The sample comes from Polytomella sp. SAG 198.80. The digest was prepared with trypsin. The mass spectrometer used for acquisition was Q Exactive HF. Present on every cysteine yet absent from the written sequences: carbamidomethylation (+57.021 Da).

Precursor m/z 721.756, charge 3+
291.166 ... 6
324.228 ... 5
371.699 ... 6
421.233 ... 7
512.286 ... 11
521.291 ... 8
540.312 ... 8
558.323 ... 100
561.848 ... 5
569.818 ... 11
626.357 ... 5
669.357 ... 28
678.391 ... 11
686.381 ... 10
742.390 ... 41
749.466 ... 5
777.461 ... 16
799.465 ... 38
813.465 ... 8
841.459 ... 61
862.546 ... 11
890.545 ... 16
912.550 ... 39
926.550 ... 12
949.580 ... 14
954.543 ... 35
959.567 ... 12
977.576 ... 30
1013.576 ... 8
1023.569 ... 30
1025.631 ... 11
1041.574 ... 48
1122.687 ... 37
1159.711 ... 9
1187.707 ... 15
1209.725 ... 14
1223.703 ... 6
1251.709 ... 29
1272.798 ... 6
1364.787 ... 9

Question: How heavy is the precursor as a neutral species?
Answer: The calculation (m/z − 1.00728) × 3 returns 2162.246 Da.

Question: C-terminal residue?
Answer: Lysine, symbol K.

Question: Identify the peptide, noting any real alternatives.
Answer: VM(+15.99)RPLEVISPLLLQPGLSGK
Probability correct: 0.99

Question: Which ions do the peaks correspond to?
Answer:
* 291.166 = y3
* 558.323 = y6
* 686.381 = y7
* 799.465 = y8
* 912.550 = y9
* 1025.631 = y10
* 1122.687 = y11
* 561.848 = y11(2+)
* 1209.725 = y12
* 742.390 = b6
* 371.699 = b6(2+)
* 841.459 = b7
* 421.233 = b7(2+)
* 954.543 = b8
* 1041.574 = b9
* 521.291 = b9(2+)
* 569.818 = b10(2+)
* 1251.709 = b11
* 626.357 = b11(2+)
* 1364.787 = b12
* 540.312 = y6-18
* 669.357 = y7-17
* 678.391 = b6-64
* 777.461 = b7-64
* 890.545 = b8-64
* 977.576 = b9-64
* 1023.569 = b9-18
* 512.286 = b9-18(2+)
* 1187.707 = b11-64
* 813.465 = a7
* 926.550 = a8
* 1013.576 = a9
* 324.228 = int(PLL)